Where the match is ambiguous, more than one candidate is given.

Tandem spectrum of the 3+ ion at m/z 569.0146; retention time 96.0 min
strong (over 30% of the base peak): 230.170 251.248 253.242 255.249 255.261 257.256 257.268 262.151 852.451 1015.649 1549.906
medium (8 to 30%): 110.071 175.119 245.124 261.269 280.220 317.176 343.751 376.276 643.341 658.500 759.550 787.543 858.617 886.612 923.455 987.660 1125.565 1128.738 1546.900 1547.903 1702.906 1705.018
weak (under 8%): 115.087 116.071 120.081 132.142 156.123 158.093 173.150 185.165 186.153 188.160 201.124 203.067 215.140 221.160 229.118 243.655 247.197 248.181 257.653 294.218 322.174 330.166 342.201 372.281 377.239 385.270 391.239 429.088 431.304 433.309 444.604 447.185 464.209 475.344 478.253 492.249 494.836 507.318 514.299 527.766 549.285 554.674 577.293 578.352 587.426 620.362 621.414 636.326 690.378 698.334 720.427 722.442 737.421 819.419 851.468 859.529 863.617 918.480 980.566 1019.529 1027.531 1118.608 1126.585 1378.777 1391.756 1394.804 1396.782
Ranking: {"(+229.16)-K(+229.16)VTVEILSDSR": "99%"}
Modifications: a TMT 6/10/11-plex tag on the N-terminus and a TMT 6/10/11-plex tag on K1
Explained intensity: 35%
Backbone bonds with an ion: 9 of 10
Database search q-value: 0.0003
Measured neutral mass: 1704.022 Da
Residues the ladder does not order: S8-D9
Annotation:
262.151  y2
1015.649  b5
230.170  tag ion
787.543  b3
175.119  y1
886.612  b4
987.660  a5
858.617  a4
1705.018  precursor
1128.738  b6
658.500  a2
759.550  a3
245.124  y2-NH3
343.751  b2^2
158.093  y1-NH3
819.419  y7
918.480  y8
294.218  b1^2
690.378  y6
464.209  y4
1118.608  y10
587.426  b1
577.293  y5
1019.529  y9
385.270  b3-H2O^2
722.442  b9^2
621.414  b7^2
330.166  TVE internal
447.185  y4-NH3
342.201  VEI internal

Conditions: The sample is from Cyprinodon variegatus. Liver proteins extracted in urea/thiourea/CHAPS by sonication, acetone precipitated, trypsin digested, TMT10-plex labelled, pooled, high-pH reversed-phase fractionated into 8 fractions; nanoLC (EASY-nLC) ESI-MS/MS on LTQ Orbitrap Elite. Sample details: run type: fraction series; material: liver; sex: male; TMT mix: 5 ethinyl estradiol 100 ng/L pools and 5 solvent control (DMSO) pools; time: 7 days exposure. Peptides were produced with trypsin as the protease. Data acquired on LTQ Orbitrap Elite.